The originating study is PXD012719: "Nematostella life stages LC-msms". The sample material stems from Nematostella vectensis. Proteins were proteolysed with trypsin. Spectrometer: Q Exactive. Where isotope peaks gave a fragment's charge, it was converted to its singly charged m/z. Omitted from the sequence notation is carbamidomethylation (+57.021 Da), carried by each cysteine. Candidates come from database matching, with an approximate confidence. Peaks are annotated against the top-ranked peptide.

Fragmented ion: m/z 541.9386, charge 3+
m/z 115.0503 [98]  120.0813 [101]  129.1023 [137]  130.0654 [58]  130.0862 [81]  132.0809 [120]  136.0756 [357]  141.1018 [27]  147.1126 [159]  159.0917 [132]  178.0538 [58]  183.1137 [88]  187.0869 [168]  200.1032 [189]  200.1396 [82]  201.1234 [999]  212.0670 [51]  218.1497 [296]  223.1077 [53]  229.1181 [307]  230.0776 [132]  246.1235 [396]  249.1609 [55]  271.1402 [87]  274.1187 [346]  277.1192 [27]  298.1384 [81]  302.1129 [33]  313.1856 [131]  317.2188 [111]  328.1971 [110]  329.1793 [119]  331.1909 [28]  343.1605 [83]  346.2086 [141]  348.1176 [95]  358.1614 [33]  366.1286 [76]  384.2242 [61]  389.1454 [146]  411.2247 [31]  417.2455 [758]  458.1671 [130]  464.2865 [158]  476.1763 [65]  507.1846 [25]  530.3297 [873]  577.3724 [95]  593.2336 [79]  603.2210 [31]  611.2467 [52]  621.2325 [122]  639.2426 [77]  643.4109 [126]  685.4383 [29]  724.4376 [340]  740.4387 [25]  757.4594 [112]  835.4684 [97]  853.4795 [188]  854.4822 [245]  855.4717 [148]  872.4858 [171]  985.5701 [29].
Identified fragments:
y1 +K: 147.1126
y2 +A: 218.1497
y3 +Q: 346.2086
y4 +A: 417.2455
y5 +L: 530.3297
y6 +L: 643.4109
y7 +N: 757.4594
y8 +D: 872.4858
y9 +I: 985.5701
b2 +SW: 274.1187
b3 +D: 389.1454
b4 +S: 476.1763
b5 +Y: 639.2426
y1-H2O: 129.1023
y1-NH3: 130.0862
y2-H2O: 200.1396
y2-NH3: 201.1234
y3-H2O: 328.1971
y3-NH3: 329.1793
y7-NH3: 740.4387
y8-H2O: 854.4822
b4-H2O: 458.1671
b5-H2O: 621.2325
a2: 246.1235
a5: 611.2467
internal AQ: 200.1032
internal ID: 229.1181
internal DN: 230.0776
internal AQA: 271.1402
internal WD: 302.1129
internal LAQ: 313.1856
internal IDN: 343.1605
internal DSY-H2O: 348.1176
internal DSY: 366.1286
internal LAQA: 384.2242
immonium Y: 136.0756
immonium W: 159.0917
Plausible peptides:
  SWDSYIDNLLAQAK	confident
Modifications: none | Precursor mass error: -0.0 ppm | Bond coverage: 12 of 13 | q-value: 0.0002 | Protein match: Profilin (NEMVEDRAFT_v1g246711, A7SQ65) | Location: 2-15 | Species: Nematostella vectensis | Order taken from the database: S1-W2